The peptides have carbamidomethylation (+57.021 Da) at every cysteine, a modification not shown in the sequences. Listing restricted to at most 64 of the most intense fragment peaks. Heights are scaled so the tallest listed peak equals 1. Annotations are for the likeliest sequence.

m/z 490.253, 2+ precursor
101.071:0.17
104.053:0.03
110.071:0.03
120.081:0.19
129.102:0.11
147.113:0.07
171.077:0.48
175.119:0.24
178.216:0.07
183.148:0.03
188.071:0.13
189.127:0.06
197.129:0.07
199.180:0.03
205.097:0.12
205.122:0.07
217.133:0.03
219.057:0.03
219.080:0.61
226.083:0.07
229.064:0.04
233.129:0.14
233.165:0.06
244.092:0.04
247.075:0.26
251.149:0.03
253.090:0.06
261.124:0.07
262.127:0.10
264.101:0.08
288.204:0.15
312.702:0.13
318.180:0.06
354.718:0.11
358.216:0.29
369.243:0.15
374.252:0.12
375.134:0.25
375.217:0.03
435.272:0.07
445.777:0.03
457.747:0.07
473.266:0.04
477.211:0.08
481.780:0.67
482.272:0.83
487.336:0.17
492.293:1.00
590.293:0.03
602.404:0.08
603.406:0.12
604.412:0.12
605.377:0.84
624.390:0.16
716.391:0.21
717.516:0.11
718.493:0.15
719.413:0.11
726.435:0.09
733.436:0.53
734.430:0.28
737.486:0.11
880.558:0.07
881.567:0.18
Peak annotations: y1 +R 175.119, y2 +L 288.204, y3 +F 435.272, y4 +G 492.293, y5 +L 605.377, y6 +Q 733.436, b2 +DM 247.075, b3 +Q 375.134, b2-H2O 229.064, a2 219.080, internal LGF 318.180, imm. Q 101.071, imm. M 104.053, imm. F 120.081
Putative peptide: DMQLGFLR (0.90)
Elemental formula: C43H70N12O12S
Calculated monoisotopic mass: 978.4957 Da
Cleavages seen: 6 of 7
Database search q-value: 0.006

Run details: Conditions of this sample: run type: standard; material: synthetic tryptic peptide pool. Run on Orbitrap Fusion ETD, fragmented with HCD. Sample: chemically synthesised peptides.